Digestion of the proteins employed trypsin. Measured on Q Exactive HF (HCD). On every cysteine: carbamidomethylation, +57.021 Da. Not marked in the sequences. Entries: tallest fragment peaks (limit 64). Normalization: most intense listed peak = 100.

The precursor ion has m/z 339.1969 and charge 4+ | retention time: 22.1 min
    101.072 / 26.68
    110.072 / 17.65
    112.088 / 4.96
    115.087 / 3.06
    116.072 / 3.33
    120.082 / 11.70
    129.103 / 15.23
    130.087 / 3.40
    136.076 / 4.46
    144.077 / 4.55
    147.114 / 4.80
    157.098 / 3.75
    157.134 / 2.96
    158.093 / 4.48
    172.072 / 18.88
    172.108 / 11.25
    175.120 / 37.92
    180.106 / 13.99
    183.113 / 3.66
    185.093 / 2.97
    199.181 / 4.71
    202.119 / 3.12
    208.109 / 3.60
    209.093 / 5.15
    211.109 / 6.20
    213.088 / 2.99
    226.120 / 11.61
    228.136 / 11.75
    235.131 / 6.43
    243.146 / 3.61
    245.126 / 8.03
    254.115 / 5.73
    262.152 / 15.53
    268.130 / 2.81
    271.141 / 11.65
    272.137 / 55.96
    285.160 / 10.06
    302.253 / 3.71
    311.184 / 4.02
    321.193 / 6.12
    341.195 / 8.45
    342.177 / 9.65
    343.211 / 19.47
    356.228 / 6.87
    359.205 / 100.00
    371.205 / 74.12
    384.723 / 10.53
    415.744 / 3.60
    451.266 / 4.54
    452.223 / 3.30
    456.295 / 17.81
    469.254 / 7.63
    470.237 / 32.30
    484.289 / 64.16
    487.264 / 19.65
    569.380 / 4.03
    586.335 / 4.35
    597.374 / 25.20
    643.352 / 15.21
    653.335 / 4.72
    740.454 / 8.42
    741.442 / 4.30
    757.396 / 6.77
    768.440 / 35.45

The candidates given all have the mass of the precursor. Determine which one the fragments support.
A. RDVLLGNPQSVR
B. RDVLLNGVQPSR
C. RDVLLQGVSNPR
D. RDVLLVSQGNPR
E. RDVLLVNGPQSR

It's B: RDVLLNGVQPSR.

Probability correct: 0.99
Annotation:
| m/z | ion |
|---|---|
| 175.120 | y1 |
| 262.152 | y2 |
| 359.205 | y3 |
| 180.106 | y3^2+ |
| 487.264 | y4 |
| 586.335 | y5 |
| 643.352 | y6 |
| 757.396 | y7 |
| 272.137 | b2 |
| 371.205 | b3 |
| 484.289 | b4 |
| 597.374 | b5 |
| 768.440 | b7 |
| 384.723 | b7^2+ |
| 158.093 | y1-NH3 |
| 245.126 | y2-NH3 |
| 341.195 | y3-H2O |
| 342.177 | y3-NH3 |
| 469.254 | y4-H2O |
| 470.237 | y4-NH3 |
| 235.131 | y4-H2O^2+ |
| 285.160 | y5-NH3^2+ |
| 343.211 | a3 |
| 456.295 | a4 |
| 569.380 | a5 |
| 129.103 | int. GV-CO |
| 144.077 | int. NG-CO |
| 157.098 | int. GV |
| 172.072 | int. NG |
| 185.093 | int. PS |
| 226.120 | int. QP |
| 228.136 | int. LN |
| 271.141 | int. NGV |
| 101.072 | Q immonium |
| 112.088 | R-NH3 immonium |